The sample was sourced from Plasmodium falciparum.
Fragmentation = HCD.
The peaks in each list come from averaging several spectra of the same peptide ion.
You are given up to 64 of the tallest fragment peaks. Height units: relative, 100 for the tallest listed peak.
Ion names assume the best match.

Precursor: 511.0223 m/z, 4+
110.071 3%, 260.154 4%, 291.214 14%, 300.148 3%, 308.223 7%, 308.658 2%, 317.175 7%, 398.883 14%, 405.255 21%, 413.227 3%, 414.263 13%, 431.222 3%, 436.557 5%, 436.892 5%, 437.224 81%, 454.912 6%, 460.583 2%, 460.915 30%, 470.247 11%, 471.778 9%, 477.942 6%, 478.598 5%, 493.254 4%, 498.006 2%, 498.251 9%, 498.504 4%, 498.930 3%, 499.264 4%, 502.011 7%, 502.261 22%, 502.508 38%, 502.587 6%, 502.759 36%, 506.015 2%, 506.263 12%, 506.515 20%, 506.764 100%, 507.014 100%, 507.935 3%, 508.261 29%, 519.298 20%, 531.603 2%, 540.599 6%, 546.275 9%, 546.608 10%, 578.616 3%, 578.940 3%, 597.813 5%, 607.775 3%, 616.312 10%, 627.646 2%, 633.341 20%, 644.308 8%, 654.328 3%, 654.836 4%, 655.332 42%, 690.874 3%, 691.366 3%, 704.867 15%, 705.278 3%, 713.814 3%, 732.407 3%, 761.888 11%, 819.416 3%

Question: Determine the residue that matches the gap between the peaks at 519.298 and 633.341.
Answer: The difference is 114.043, which corresponds to asparagine (N), residue mass 114.043.

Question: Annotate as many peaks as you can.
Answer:
110.071	imm. H
260.154	y3²⁺
291.214	y1
308.223	b3²⁺
308.658	y4-NH3²⁺
317.175	y4²⁺
398.883	b8³⁺
405.255	y2
414.263	b5²⁺
437.224	b9³⁺
470.247	b10³⁺
471.778	b6²⁺
506.515	prec-H2O⁴⁺
506.764	prec-NH3⁴⁺
507.014	prec-NH3⁴⁺ iso1
508.261	b11³⁺
519.298	y3
546.275	b12³⁺
546.608	b12³⁺ iso1
597.813	b8²⁺
607.775	y9²⁺
616.312	y4-NH3
633.341	y4
655.332	b9²⁺
704.867	b10²⁺
713.814	y11²⁺
732.407	y5
761.888	b11²⁺

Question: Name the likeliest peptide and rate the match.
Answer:
- (itraq4)-VK(itraq4)VPDDHDDVNNNK(itraq4) | secure, 99%

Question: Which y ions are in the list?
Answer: y1, y2, y3, y4, y5, y9 and y11.